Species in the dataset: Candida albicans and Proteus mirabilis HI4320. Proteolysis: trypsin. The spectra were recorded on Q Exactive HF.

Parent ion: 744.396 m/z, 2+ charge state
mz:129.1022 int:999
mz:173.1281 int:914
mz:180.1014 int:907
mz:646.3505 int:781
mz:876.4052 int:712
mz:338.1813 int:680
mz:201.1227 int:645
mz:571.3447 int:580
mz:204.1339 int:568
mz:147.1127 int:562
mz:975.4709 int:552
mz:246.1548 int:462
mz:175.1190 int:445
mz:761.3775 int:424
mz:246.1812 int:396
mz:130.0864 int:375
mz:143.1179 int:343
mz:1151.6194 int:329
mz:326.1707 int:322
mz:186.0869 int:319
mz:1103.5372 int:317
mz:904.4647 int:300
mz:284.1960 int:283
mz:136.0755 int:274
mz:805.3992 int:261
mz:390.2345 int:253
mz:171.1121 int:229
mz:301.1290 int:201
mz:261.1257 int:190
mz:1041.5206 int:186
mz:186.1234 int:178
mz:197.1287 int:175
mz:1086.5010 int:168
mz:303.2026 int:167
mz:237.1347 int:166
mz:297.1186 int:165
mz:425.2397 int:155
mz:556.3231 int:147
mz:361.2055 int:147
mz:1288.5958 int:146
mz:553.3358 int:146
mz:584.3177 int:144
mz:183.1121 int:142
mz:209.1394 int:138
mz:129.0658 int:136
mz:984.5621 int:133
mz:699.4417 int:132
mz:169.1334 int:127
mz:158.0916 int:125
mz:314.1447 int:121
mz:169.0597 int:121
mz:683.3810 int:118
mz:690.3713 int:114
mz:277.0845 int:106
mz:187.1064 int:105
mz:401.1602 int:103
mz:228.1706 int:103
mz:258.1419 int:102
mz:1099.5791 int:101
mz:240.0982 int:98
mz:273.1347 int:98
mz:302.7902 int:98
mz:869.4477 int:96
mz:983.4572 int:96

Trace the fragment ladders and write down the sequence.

The precursor ion (m/z 744.396, charge 2+) has a neutral mass of 1486.777 Da.

y-ion ladder, read starting at the C-terminus, from H2O plus a proton (19.018):
y1 147.1127: +128.0949 = K
y2 204.1339: +57.0212 = G
y3 303.2026: +99.0687 = V
y4 390.2345: +87.0319 = S
y 690.3713: +300.1368 = possibly H + Y, or N + W (order not shown)
y 805.3992: +115.0279 = D
y 904.4647: +99.0655 = V
y 1041.5206: +137.0559 = H
MH+ - last y ion: 446.26 = a gap, left open

b series, read from the N-terminus, starting from a proton (1.007):
b2 171.1121: +170.1048 = possibly A + V, or G + L/I (order not shown)
b3 284.1960: +113.0839 = L/I
b5 584.3177: +300.1217 = possibly H + Y, or N + W (order not shown)
b6 683.3810: +99.0633 = V
b 869.4477: +186.0667 = possibly W, or A + D, or E + G (order not shown)

b 284.1960 plus y 1041.5206 differs from the neutral mass plus two protons by 163.08 = Y
b 869.4477 plus y 690.3713 differs from the neutral mass plus two protons by 71.03 = A
b 869.4477 plus y 390.2345 differs from the neutral mass plus two protons by 229.11 = possibly Q + T (order not shown)

So far the sequence reads [gap 170.1048]LYHVDA[gap 229.11]SVGK, with masses in place of the unread parts. L stands for leucine or isoleucine, which have the same mass.

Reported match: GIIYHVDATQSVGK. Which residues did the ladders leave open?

170.1048 Da is GI, whose residues add up to 170.106.
229.11 Da is TQ, whose residues add up to 229.106.
The whole peptide comes to 1486.778 Da, against 1486.777 measured.

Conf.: 0.99
Fragment assignments:
mz,ion
129.10,y1-H2O+
130.09,y1-NH3+
136.08,imm Y
143.12,a2+
147.11,y1+
171.11,b2+
186.12,y2-H2O+
187.11,y2-NH3+
204.13,y2+
284.20,b3+
303.20,y3+
390.23,y4+
556.32,a5+
584.32,b5+
683.38,b6+
690.37,y7+
805.40,y8+
869.45,b8+
904.46,y9+
1041.52,y10+
Apparently also in the isolation window: SLGQQVDDGTLEAR (2+), giving y1+ 175.12, b2+ 201.12, y2+ 246.15, b3+ 258.14, y6+ 646.35, y7+ 761.38, y8+ 876.41, y9+ 975.47